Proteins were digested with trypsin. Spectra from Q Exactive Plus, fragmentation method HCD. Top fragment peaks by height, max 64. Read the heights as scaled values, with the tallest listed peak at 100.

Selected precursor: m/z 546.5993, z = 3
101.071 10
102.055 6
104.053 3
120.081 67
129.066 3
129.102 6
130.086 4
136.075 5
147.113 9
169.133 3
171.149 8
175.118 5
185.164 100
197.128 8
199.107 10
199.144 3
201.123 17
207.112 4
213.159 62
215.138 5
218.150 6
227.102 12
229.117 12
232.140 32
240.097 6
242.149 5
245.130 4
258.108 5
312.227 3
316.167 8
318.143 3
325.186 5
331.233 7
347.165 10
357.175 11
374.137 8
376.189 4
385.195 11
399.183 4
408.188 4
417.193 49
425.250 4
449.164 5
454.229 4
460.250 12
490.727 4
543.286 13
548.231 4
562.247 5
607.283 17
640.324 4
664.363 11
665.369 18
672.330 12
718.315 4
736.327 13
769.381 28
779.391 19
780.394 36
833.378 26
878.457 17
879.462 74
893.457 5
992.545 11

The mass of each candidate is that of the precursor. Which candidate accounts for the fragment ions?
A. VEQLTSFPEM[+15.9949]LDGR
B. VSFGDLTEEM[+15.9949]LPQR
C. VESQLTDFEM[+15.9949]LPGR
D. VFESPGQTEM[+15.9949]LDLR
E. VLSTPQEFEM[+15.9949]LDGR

A.

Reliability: very strong, 99%
Labelled peaks: 175.118 [y1] | 232.140 [y2] | 347.165 [y3] | 460.250 [y4] | 607.283 [y5] | 736.327 [y6] | 833.378 [y7] | 417.193 [y7++] | 490.727 [y8++] | 229.117 [b2] | 357.175 [b3] | 543.286 [y5-CH4SO] | 672.330 [y6-CH4SO] | 718.315 [y6-H2O] | 769.381 [y7-CH4SO] | 385.195 [y7-CH4SO++] | 408.188 [y7-H2O++] | 640.324 [b6-H2O] | 201.123 [a2] | 374.137 [internal-PEM[+15.9949]] | 101.071 [immonium Q] | 102.055 [immonium E] | 104.053 [immonium M] | 120.081 [immonium F]
Probably mixed in: VLVDGFEIAK/2 at m/z 545.81, with 147.113 [y1] | 213.159 [b2] | 218.150 [y2] | 312.227 [b3] | 331.233 [y3] | 664.363 [y6] | 779.391 [y7] | 878.457 [y8]